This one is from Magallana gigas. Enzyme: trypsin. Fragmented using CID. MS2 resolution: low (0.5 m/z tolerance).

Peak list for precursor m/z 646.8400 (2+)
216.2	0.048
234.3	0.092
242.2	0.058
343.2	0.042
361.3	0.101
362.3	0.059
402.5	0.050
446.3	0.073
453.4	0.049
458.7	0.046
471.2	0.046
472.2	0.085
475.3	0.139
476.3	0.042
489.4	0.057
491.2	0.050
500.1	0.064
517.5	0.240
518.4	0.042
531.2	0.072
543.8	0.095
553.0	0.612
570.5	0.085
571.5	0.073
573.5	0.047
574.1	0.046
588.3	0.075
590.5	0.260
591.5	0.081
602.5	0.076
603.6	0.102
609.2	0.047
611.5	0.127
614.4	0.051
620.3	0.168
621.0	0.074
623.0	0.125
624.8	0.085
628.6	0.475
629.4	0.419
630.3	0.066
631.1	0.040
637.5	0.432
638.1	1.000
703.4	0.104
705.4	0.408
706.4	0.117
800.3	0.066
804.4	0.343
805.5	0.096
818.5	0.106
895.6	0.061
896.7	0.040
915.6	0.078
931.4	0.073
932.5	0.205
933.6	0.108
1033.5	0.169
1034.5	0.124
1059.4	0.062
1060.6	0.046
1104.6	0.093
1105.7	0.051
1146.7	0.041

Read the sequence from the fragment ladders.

The precursor has m/z 646.8400 and charge 2+, which gives a neutral mass of 1291.665 Da.

y series, read from the C-terminus, beginning at water plus a proton (19.018):
y2 234.3: +215.3 = perhaps K/Q + S, or N + T (order unknown)
y4 475.3: +241.0 = perhaps K/Q + L/I (order unknown)
y5 590.5: +115.2 = D
y6 705.4: +114.9 = D
y7 804.4: +99.0 = V
y8 932.5: +128.1 = K/Q
y9 1033.5: +101.0 = T
y10 1104.6: +71.1 = A
The gap from the last y ion to the whole peptide (MH+) is 188.1, which corresponds to perhaps G + M, or S + T (order unknown)

b ladder, read from the N-terminal end, beginning with a proton (1.007):
b(n) 361.3: +360.3 = a gap (residues unknown)
b(n) 489.4: +128.1 = K/Q
b(n) 588.3: +98.9 = V
b(n) 703.4: +115.1 = D
b(n) 818.5: +115.1 = D
b(n) 931.4: +112.9 = L/I
b(n) 1059.4: +128.0 = K/Q
b(n) 1146.7: +87.3 = S
From: last b ion; to: whole peptide (MH+ - H2O); difference: 128.0 = K/Q

From these steps alone: <gap 188.1>AT(K/Q)VDDL(K/Q)S(K/Q). L = Leu or Ile.

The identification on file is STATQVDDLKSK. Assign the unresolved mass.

188.1 = ST (calculated 188.080)
Calculated mass 1291.662 Da; observed 1291.665 Da.

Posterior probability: 99%
Assignments:
  234.3 y2
  475.3 y4
  590.5 y5
  705.4 y6
  804.4 y7
  932.5 y8
  1033.5 y9
  517.5 y9^2
  1104.6 y10
  553.0 y10^2
  603.6 y11^2
  361.3 b4
  489.4 b5
  588.3 b6
  703.4 b7
  818.5 b8
  931.4 b9
  1059.4 b10
  1146.7 b11
  216.2 y2-18
  915.6 y8-17
  543.8 y10-18^2
  242.2 b3-18
  343.2 b4-18
  471.2 b5-18
  472.2 b5-17
  570.5 b6-18
  800.3 b8-18
  638.1 p-18^2
  476.3 y4 13C
  591.5 y5 13C
  706.4 y6 13C
  805.5 y7 13C
  933.6 y8 13C
  1034.5 y9 13C
  1060.6 b10 13C
  1105.7 y10 13C